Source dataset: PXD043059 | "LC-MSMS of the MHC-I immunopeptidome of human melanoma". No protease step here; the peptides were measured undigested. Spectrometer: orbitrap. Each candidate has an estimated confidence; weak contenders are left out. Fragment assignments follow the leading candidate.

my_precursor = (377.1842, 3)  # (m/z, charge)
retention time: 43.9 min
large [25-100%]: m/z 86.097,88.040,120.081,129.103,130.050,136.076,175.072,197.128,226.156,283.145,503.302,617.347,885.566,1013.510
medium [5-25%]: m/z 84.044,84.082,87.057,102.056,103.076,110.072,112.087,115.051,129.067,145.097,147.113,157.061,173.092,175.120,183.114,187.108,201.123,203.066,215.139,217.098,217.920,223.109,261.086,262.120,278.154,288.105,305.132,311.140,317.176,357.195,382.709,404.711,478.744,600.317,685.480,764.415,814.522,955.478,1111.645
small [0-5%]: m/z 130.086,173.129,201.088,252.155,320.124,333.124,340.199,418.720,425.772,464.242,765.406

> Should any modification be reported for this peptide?
No modifications to list.

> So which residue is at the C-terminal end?
Lysine [K].

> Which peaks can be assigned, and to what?
- imm(K-NH3), 84.082
- imm(N), 87.057
- a(1), 88.040
- imm(F), 120.081
- y(1)-H2O, 129.103
- y(1)-NH3, 130.086
- imm(Y), 136.076
- y(1), 147.113
- a(2), 175.072
- b(2), 203.066
- y(4)++, 252.155
- y(2), 278.154
- int. NPK, 340.199
- int. PKM, 357.195
- y(6)++, 382.709
- y(7)++, 464.242
- y(4), 503.302
- y(5)-NH3, 600.317
- y(5), 617.347
- y(6), 764.415

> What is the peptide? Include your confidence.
{"DSYFNPKMK": 0.99}

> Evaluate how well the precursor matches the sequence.
The m/z calculates to 377.1831, so the error is +3.0 ppm.

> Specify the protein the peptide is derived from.
tRNA (guanine(27)-N(2))-dimethyltransferase (TRMT1L, Q7Z2T5), residues 249 to 257.